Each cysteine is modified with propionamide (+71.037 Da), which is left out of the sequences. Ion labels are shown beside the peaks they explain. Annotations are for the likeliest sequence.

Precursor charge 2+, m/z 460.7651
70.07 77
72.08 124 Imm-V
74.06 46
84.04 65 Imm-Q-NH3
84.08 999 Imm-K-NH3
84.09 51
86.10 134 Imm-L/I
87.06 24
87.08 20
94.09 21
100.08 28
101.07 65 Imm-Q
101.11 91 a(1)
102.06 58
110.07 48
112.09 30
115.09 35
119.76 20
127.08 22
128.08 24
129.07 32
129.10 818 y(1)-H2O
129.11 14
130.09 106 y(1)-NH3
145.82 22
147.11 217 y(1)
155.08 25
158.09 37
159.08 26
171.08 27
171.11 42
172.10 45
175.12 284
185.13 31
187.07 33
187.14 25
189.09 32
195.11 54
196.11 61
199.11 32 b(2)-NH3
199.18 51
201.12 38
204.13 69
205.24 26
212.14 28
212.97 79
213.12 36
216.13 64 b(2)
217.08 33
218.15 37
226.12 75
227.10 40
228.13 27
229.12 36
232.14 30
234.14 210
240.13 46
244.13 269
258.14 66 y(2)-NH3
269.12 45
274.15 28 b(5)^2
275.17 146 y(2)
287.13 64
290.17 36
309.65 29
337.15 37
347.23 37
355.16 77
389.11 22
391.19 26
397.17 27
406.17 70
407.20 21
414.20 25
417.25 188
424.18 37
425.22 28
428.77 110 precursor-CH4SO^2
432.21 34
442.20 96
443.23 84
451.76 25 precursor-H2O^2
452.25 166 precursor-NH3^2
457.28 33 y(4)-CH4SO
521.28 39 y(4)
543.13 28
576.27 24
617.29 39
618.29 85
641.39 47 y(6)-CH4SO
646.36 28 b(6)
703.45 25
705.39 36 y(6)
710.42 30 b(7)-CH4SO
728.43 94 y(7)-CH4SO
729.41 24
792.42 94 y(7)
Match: KSAIM[+15.9949]VQK
How sure: almost certain
Chemical formula: C39H73N11O12S
Explained intensity: 50%
Cleavages seen: 6 of 7
Protein: Peroxisomal acyl-coenzyme A oxidase 1 (ACOX1, Q3SZP5)
Position in protein: 66-73
Neutral mass: 919.516 Da

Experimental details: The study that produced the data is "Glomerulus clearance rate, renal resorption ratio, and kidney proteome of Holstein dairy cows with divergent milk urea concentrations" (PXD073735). The sample was obtained from Bos taurus. Experimental condition: strain: German Holstein; material: kidney cortex and medulla; medium: total mixed ration, 15% crude protein. Enzyme used for proteolysis: trypsin. For these measurements the instrument was Q Exactive HF.